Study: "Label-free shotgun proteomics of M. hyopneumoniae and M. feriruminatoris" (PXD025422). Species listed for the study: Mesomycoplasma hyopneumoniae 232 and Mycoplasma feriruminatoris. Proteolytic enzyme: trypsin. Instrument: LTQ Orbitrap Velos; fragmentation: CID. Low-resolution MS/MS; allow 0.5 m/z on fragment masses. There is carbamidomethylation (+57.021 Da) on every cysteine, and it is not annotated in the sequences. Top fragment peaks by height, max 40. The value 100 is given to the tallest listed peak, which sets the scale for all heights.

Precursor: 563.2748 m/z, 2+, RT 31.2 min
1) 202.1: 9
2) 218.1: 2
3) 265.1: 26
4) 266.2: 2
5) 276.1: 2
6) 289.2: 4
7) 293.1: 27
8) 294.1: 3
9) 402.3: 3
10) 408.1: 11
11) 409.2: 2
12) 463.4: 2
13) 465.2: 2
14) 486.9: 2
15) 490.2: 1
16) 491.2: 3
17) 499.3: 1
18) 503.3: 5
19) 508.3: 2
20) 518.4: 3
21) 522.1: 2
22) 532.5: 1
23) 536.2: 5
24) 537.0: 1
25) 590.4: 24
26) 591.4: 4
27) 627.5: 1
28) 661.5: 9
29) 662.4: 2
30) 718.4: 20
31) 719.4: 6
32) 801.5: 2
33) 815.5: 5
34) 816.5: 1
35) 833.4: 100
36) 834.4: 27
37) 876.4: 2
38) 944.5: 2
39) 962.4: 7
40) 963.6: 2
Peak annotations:
289.2,y3
402.3,y4
503.3,y5
590.4,y6
661.5,y7
718.4,y8
833.4,y9
293.1,b2
408.1,b3
465.2,b4
536.2,b5
815.5,y9-H2O
944.5,y10-H2O
265.1,a2
409.2,b3 13C
537.0,b5 13C
591.4,y6 13C
662.4,y7 13C
719.4,y8 13C
816.5,y9-H2O 13C
834.4,y9 13C
Best candidate: YEN[Deamidated]GASTIAAK - 99%
Modified residues: deamidation on N3
Formula: C48H76N12O19
Calculated mass: 1124.5350 Da
Precursor error: +0.1 ppm
Explained intensity: 86%
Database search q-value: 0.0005
From protein: Pyruvate dehydrogenase E1 component subunit alpha (pdhA, Q601D7)
Protein positions: 217-227